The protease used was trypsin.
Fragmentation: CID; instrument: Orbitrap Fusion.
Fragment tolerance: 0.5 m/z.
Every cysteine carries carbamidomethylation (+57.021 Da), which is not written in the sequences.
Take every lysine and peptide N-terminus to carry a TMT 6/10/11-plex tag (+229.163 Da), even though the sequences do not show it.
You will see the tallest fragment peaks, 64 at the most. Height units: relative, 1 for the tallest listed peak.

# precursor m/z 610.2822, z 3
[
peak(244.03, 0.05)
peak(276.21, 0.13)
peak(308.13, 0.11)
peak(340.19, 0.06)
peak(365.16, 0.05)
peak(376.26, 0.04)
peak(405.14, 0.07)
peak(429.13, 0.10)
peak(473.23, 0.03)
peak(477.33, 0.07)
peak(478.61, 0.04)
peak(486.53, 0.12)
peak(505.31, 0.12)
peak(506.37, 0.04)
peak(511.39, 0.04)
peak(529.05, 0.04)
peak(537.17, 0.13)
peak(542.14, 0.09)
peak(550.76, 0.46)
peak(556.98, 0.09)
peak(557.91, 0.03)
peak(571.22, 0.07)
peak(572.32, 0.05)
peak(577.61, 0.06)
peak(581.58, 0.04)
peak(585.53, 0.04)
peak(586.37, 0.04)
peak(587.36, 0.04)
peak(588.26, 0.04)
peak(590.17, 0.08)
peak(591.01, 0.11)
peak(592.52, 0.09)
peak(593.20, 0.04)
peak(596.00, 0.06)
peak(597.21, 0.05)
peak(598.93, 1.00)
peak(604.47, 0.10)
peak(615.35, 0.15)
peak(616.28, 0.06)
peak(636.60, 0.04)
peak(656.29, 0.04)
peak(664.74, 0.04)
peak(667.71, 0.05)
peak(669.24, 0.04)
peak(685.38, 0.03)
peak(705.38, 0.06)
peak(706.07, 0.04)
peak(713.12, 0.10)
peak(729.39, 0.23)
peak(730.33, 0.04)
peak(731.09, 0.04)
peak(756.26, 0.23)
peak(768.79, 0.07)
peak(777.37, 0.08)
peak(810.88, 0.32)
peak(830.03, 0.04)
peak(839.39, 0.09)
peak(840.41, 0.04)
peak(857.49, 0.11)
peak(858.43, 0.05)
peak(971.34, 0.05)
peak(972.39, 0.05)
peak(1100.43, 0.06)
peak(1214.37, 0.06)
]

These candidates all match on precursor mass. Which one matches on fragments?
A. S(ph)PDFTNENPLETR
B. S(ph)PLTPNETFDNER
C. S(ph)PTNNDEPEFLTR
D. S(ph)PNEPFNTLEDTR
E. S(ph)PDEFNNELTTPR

A, S(ph)PDFTNENPLETR. In terms of matched b and y ions, the counts are 14 for A, 1 for B, 1 for C, 1 for D and 3 for E.

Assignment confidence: firm, 99%
Peak assignments: 276.21 (y2 +TR), 405.14 (y3 +E), 615.35 (y5 +PL), 308.13 (y5 2+), 729.39 (y6 +N), 365.16 (y6 2+), 537.17 (y9 2+ +TNE), 756.26 (b4), 857.49 (b5 +T), 971.34 (b6 +N), 1100.43 (b7 +E), 550.76 (b7 2+), 656.29 (b9 2+ +NP), 713.12 (b10 2+ +L), 777.37 (b11 2+ +E), 511.39 (b3-H3PO4), 839.39 (b5-H2O), 598.93 (b8-H2O 2+), 486.53 (b6 2+ or y8 2+), 604.47 (precursor-H2O 3+), 616.28 (y5 isotope), 730.33 (y6 isotope)